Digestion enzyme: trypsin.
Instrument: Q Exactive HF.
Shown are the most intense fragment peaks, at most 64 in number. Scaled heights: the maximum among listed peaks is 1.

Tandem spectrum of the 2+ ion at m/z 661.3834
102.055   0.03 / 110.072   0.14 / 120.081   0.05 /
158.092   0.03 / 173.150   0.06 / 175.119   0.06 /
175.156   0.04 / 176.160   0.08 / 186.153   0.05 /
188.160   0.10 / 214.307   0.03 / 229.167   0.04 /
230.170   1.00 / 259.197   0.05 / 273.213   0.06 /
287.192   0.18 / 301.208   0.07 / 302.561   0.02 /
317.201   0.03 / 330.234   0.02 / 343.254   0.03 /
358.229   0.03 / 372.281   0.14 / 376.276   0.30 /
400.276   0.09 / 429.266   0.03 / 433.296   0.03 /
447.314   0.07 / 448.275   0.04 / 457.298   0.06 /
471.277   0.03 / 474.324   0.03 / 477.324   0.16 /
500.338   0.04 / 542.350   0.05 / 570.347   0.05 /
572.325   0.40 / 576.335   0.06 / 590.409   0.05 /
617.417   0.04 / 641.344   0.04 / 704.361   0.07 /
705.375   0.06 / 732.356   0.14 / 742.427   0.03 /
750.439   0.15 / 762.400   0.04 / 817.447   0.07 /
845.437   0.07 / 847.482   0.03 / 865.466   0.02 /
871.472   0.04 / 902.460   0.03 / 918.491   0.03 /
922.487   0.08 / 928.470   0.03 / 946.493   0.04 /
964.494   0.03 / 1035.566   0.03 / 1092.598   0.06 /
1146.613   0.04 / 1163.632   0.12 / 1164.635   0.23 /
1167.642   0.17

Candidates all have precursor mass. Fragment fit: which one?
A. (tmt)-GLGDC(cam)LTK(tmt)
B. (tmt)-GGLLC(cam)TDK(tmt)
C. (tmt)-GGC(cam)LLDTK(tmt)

Candidate A. b and y ions matched to peaks: 14 for A, 6 for B and 6 for C.

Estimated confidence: almost certain, 99%
Annotated peaks:
230.170: intact tag
259.197: a1
287.192: b1
372.281: a2
376.276: y1
400.276: b2
457.298: b3
477.324: y2
572.325: b4
590.409: y3
704.361: a5
732.356: b5
750.439: y4
817.447: a6
845.437: b6
865.466: y5
918.491: a7
922.487: y6
928.470: b7-H2O
946.493: b7
1035.566: y7